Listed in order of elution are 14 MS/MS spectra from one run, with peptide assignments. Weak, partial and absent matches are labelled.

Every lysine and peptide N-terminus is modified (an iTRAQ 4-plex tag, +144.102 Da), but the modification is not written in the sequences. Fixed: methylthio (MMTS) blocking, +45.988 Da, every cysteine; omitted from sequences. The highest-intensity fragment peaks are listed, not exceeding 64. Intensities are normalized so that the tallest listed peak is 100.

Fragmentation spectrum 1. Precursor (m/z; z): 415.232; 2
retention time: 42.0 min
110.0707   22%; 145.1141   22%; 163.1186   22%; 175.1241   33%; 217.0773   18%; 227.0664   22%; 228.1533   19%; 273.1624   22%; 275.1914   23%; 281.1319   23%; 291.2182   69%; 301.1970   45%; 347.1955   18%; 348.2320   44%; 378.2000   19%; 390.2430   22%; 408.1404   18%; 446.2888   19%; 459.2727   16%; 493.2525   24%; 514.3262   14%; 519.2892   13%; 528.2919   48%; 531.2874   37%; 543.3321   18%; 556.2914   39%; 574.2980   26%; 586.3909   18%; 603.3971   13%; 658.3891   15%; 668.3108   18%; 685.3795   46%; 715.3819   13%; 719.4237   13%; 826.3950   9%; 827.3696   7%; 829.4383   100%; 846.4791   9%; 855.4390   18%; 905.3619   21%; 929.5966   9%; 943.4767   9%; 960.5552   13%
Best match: no confident match
Observed mass: 828.449 Da

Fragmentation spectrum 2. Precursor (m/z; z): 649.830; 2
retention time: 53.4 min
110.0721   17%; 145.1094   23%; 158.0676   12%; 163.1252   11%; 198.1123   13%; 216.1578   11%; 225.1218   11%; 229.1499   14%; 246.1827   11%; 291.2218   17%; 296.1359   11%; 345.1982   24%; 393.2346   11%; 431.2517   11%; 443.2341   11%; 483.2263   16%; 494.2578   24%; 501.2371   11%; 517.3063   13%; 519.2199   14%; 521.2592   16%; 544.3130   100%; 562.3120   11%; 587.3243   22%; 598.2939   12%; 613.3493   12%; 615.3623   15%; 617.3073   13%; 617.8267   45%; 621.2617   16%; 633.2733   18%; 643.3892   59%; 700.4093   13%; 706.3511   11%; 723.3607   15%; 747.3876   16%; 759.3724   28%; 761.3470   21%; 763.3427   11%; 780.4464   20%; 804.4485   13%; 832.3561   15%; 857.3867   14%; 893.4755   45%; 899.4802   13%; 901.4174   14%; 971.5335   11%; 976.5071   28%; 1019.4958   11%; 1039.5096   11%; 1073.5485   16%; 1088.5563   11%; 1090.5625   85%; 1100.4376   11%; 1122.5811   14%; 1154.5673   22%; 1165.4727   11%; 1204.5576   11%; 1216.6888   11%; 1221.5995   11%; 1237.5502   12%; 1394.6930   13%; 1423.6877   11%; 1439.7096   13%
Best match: unassigned
Observed mass: 1297.645 Da

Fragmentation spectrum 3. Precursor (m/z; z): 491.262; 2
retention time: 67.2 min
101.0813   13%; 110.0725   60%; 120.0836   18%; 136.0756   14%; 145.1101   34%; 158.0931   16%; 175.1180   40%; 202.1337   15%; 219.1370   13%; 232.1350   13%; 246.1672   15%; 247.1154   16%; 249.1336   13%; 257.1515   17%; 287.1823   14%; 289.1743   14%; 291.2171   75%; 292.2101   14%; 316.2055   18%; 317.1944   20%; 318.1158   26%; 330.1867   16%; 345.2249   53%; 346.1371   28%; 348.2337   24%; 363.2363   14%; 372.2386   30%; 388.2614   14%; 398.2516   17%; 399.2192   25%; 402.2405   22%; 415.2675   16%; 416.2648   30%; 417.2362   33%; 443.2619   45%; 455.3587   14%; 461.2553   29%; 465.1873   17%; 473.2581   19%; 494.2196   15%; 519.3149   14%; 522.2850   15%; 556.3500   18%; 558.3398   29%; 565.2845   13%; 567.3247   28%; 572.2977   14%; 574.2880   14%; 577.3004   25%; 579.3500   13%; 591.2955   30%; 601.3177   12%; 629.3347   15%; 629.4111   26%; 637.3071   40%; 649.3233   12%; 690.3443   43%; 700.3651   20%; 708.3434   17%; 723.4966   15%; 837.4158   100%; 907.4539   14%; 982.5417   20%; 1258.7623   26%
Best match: FVMDAVR, 65%
Observed mass: 980.509 Da
Annotated peaks: 120.0836 -> imm. F, 145.1101 -> intact tag, 158.0931 -> y1-NH3, 175.1180 -> y1, 345.2249 -> y3, 522.2850 -> b3, 591.2955 -> y5, 637.3071 -> b4, 690.3443 -> b5-H2O, 708.3434 -> b5

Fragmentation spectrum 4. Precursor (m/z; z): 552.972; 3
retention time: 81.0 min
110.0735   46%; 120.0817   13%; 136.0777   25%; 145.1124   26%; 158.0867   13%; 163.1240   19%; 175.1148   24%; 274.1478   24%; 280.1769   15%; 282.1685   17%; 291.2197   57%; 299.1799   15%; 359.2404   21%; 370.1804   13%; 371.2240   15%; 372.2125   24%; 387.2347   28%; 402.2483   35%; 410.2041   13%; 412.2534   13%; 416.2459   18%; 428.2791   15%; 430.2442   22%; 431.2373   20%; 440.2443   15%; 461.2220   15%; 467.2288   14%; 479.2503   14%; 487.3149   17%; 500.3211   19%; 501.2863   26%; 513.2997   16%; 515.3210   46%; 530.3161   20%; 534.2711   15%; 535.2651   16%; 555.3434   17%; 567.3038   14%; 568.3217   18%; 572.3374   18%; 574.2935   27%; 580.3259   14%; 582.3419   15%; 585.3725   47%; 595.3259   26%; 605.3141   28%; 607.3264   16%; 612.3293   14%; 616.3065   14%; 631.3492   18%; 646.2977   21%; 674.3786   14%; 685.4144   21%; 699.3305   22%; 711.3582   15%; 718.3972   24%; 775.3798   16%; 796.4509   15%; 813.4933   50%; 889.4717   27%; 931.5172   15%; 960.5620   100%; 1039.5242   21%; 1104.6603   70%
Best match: EIIMHGGTSIDLAR, 55%
Observed mass: 1655.894 Da
Annotated peaks: 110.0735 -> imm. H, 274.1478 -> b1, 359.2404 -> y3, 387.2347 -> b2, 500.3211 -> b3, 631.3492 -> b4, 674.3786 -> y6, 889.4717 -> y9

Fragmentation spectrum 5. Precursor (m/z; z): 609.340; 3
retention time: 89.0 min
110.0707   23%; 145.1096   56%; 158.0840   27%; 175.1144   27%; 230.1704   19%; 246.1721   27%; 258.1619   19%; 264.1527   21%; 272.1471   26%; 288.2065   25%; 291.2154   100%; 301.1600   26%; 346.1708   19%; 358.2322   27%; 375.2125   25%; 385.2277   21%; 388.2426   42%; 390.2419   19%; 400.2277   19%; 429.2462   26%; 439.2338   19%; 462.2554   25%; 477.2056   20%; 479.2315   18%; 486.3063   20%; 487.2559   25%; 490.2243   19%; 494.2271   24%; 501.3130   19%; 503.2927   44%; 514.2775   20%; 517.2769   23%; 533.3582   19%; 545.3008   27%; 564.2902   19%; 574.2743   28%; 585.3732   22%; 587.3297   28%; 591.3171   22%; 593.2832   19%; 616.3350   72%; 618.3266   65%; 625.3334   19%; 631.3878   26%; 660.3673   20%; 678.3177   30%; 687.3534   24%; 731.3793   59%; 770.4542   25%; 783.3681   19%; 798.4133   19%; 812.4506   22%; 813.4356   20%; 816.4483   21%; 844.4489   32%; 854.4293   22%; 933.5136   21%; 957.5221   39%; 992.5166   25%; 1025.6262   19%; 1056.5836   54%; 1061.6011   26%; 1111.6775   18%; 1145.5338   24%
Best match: unidentified
Observed mass: 1824.998 Da

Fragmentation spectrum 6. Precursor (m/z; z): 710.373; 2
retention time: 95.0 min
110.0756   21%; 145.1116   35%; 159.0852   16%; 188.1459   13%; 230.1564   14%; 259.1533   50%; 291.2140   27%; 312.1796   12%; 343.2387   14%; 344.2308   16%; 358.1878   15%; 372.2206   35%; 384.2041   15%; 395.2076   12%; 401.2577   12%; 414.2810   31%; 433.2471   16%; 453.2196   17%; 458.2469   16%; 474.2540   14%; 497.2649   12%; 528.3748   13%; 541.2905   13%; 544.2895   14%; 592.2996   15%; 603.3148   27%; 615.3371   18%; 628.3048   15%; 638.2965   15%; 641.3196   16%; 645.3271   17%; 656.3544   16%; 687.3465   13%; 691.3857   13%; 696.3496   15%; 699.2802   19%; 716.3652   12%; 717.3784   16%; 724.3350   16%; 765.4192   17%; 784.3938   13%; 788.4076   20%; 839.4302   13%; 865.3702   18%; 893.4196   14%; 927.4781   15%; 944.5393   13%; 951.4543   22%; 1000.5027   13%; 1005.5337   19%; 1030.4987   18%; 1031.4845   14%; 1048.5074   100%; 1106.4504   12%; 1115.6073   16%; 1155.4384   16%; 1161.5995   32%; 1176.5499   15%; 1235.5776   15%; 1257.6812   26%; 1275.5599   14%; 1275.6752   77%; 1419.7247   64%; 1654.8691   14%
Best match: NLPYGQWELR, 80%
Observed mass: 1418.731 Da
Annotated peaks: 259.1533 -> b1, 603.3148 -> y4, 615.3371 -> b4-NH3, 788.4076 -> y6, 951.4543 -> y7, 1030.4987 -> y8-H2O, 1031.4845 -> y8-NH3, 1048.5074 -> y8, 1161.5995 -> y9

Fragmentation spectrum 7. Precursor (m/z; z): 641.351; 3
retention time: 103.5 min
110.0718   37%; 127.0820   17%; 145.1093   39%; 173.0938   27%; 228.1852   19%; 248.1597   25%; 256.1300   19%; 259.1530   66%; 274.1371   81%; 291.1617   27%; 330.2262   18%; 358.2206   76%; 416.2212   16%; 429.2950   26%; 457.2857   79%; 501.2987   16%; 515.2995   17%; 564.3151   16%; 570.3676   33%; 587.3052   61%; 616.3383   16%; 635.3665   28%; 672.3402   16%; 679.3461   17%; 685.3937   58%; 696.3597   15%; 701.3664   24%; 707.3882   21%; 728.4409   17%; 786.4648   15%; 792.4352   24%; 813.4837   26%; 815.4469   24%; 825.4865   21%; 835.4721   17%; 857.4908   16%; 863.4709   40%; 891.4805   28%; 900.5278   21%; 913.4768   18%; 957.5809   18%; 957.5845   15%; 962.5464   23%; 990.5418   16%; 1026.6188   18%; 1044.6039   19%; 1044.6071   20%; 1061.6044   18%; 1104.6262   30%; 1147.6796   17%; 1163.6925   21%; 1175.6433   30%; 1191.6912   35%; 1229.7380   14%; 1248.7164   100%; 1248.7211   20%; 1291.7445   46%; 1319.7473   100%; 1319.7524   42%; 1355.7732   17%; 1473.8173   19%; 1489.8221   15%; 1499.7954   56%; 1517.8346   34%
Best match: unassigned
Observed mass: 1921.031 Da

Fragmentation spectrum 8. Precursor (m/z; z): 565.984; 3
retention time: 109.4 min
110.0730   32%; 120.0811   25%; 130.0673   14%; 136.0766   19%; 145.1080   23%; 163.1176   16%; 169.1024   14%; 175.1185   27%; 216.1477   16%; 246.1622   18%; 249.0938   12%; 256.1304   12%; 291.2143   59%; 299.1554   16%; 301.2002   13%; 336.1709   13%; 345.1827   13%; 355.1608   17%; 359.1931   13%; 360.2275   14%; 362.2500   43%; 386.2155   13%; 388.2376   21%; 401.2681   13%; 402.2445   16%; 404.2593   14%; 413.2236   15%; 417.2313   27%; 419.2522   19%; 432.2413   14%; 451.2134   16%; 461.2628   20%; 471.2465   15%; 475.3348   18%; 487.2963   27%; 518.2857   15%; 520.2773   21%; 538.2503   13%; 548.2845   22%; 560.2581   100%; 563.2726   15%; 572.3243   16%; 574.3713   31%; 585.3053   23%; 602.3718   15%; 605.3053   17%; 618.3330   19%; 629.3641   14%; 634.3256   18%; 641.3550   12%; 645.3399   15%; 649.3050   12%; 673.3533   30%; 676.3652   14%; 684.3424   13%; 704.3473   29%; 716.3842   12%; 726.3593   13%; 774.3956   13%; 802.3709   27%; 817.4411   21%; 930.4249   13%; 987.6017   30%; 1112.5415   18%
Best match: no peptide assigned
Observed mass: 1694.930 Da

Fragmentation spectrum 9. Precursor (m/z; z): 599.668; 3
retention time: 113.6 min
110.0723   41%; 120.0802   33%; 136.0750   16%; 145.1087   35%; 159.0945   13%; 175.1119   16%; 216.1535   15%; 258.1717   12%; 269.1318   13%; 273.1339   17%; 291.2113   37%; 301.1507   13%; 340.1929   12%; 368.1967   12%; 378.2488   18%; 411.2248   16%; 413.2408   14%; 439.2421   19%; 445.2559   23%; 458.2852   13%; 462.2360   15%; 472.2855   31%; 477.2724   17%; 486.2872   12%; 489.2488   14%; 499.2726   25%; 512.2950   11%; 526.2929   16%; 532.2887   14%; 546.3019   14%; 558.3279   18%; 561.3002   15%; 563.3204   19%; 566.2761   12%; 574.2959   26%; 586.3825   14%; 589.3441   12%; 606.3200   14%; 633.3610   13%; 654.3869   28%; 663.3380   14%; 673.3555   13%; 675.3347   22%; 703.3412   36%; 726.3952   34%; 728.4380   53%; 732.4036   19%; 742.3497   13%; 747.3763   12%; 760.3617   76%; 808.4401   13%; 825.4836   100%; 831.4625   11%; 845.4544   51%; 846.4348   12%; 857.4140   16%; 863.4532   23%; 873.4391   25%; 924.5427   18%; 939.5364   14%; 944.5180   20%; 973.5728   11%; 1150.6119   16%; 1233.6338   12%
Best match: no confident match
Observed mass: 1795.982 Da

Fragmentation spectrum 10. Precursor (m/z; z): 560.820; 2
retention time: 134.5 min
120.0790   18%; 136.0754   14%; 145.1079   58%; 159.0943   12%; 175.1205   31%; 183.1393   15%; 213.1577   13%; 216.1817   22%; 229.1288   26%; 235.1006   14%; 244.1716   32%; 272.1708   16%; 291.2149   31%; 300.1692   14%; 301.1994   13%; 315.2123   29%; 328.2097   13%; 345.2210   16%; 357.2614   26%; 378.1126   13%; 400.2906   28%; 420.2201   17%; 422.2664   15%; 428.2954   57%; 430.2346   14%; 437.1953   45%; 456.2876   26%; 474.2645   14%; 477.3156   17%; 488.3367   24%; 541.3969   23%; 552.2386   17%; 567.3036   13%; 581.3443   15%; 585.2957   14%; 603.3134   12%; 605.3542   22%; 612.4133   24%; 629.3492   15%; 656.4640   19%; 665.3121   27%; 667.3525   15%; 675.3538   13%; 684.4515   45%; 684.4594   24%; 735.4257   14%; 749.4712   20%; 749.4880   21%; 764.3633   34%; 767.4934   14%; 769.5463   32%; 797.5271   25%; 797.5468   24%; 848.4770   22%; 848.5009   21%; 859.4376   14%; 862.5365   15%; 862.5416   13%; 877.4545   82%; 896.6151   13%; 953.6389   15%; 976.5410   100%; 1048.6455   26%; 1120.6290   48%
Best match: VLVLDCLR, 55%
Observed mass: 1119.625 Da
Annotated peaks: 145.1079 -> intact tag, 175.1205 -> y1, 216.1817 -> a1, 357.2614 -> b2, 378.1126 -> int(LDC), 430.2346 -> y7-H2O²⁺, 437.1953 -> y3, 665.3121 -> y5, 684.4515 -> b5, 859.4376 -> y7-H2O, 877.4545 -> y7, 1120.6290 -> precursor

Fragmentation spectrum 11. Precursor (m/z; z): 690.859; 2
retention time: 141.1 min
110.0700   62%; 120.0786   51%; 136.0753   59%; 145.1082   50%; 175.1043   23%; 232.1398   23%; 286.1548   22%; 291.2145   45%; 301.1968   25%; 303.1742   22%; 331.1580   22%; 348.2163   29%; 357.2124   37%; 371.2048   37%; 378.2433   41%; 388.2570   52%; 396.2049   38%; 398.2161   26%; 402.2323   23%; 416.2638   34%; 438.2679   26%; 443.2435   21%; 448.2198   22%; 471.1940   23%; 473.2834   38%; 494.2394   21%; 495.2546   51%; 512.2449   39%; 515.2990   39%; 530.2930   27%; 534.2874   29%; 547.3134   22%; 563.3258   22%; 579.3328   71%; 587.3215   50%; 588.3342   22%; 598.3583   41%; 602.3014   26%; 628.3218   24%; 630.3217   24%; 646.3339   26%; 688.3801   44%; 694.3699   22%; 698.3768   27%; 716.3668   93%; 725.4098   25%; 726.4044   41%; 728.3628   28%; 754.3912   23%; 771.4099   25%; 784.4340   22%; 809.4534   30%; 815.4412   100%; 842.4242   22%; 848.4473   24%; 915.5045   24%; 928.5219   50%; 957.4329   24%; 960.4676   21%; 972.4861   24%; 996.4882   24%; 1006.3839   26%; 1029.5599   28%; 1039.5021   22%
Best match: SAGIGGEVLCVVS, 60%
Observed mass: 1379.703 Da
Annotated peaks: 145.1082 -> intact tag, 232.1398 -> b1, 303.1742 -> b2, 473.2834 -> b4, 587.3215 -> b6, 716.3668 -> b7, 815.4412 -> b8, 928.5219 -> b9

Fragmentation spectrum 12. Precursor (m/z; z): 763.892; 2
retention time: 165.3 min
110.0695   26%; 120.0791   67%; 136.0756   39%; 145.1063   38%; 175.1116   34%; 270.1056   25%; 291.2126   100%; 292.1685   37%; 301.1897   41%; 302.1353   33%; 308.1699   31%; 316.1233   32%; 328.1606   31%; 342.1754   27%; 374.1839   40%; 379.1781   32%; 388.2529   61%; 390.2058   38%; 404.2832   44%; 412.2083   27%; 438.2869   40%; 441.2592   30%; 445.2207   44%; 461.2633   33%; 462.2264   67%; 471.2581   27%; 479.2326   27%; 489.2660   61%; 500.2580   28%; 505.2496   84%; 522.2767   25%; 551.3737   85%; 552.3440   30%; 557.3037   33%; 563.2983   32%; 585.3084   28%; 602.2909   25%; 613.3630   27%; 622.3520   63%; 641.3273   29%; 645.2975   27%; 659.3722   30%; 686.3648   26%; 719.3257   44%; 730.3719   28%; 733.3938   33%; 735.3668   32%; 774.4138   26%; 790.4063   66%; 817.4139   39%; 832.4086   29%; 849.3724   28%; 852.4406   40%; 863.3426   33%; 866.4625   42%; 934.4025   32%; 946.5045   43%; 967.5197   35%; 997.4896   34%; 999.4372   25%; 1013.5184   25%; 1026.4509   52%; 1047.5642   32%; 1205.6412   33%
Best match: none found
Observed mass: 1525.769 Da

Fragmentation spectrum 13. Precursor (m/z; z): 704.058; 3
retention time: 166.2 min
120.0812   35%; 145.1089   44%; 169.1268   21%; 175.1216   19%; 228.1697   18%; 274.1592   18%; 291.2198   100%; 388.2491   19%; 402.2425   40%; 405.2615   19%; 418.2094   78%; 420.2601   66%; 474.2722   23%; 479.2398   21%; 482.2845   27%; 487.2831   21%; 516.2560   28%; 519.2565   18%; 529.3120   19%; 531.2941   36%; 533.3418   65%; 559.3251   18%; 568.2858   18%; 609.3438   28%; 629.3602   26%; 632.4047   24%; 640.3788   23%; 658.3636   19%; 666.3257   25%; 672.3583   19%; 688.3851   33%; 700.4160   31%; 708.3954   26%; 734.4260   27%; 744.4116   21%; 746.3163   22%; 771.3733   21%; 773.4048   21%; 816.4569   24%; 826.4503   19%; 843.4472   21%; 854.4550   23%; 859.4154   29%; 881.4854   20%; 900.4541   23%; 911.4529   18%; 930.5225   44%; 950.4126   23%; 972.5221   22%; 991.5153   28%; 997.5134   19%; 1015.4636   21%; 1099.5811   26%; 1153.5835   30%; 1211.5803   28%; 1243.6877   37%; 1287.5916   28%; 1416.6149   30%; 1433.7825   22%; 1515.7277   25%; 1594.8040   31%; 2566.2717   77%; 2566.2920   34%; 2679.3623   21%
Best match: unidentified
Observed mass: 2109.152 Da

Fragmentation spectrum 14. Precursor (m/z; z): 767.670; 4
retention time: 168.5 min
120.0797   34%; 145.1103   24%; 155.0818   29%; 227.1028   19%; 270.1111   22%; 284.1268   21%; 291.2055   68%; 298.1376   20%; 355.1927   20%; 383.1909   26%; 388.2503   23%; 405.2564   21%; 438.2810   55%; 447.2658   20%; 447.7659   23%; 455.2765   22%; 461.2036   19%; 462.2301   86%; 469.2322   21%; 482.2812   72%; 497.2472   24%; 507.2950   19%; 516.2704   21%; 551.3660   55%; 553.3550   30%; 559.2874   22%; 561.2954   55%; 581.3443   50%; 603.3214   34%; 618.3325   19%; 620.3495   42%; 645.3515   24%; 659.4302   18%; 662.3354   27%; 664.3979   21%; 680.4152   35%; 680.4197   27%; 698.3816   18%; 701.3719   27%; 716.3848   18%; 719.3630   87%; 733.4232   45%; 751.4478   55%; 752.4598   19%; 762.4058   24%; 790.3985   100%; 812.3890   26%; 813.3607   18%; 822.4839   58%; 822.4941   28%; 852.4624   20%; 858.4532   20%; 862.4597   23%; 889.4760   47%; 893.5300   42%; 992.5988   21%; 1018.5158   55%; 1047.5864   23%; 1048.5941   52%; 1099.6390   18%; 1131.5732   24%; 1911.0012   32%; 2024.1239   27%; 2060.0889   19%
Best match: no reliable match
Observed mass: 3066.651 Da

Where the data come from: The specimen is from Acidithiobacillus ferrooxidans ATCC 53993. Sample conditions: strain: ATCC 53993; material: cells; itraq mix: control (114), adapted to 100 mM CdSO4 (115), 60 min shock in 75 mM CdSO4 (116). Digested with trypsin. Mass spectrometer: TripleTOF 5600.